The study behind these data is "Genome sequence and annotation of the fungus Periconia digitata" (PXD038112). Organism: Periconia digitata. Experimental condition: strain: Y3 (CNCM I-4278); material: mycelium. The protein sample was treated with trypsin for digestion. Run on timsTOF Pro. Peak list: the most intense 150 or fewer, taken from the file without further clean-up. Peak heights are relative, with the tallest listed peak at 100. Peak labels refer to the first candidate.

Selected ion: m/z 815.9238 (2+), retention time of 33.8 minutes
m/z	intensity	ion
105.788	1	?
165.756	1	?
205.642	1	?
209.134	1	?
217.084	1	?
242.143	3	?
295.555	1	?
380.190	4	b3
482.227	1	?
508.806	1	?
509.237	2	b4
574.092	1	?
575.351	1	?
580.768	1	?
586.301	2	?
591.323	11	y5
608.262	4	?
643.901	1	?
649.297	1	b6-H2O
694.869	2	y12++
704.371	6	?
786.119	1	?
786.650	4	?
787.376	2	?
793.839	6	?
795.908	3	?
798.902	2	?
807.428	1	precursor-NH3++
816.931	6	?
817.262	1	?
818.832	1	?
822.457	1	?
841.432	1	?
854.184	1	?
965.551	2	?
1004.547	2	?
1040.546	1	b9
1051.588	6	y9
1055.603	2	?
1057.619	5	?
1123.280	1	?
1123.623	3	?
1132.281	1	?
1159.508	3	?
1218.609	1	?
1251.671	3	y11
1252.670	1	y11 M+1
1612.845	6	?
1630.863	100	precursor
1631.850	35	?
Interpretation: EIHEASFILPTFAR - strong, 90%
Modified residues: none; Precursor error: -11.3 ppm; From protein: PABS domain-containing protein (PDIGIT_LOCUS5701, A0A9W4XIA6); Precursor neutral mass: 1629.833 Da; Order not shown by the fragments: E1-I2, S6-L9, P10-R14